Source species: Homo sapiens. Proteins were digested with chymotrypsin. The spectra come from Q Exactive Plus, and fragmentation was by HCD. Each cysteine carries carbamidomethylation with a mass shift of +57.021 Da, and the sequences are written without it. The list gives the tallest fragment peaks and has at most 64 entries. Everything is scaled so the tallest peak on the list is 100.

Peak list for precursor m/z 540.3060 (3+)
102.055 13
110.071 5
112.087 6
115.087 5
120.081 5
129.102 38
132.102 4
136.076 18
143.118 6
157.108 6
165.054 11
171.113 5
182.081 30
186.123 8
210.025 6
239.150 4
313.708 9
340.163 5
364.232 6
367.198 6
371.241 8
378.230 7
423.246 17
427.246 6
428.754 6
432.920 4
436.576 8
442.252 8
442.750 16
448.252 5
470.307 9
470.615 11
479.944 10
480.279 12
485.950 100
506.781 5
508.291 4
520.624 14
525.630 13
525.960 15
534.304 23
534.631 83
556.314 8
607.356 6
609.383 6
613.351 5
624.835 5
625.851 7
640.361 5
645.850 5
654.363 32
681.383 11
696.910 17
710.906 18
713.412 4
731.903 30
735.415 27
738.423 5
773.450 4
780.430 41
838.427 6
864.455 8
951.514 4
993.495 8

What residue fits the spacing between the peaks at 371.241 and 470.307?
A difference of 99.066 is observed; it matches valine (V), residue mass 99.068.

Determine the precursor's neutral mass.
1617.896 Da, calculated as (m/z − 1.00728) × 3.

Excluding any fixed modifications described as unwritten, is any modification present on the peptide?
None to report.

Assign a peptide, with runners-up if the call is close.
RTIVREEGAVRGLY
How sure: 99%

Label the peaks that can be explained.
immonium E at 102.055, immonium R-NH3 at 112.087, immonium Y at 136.076, int AV-CO at 143.118, int AV at 171.113, y1 at 182.081, b3^2+ at 186.123, b5^2+ at 313.708, b3 at 371.241, b6^2+ at 378.230, b7^2+ at 442.750, b4 at 470.307, b9^2+ at 506.781, y4 at 508.291, precursor-H2O^3+ at 534.304, precursor-NH3^3+ at 534.631, b10^2+ at 556.314, y5 at 607.356, b5-NH3 at 609.383, y11^2+ at 624.835, b11-NH3^2+ at 625.851, b12-NH3^2+ at 654.363, y12^2+ at 681.383, b13-NH3^2+ at 710.906, y13^2+ at 731.903, y7 at 735.415, b6-NH3 at 738.423, y8 at 864.455, y9 at 993.495

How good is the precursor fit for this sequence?
+0.7 ppm, based on a calculated m/z of 540.3056.

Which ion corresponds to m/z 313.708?
m/z 313.708 is identified as b5^2+, representing the first 5 residues (RTIVR), charge 2+.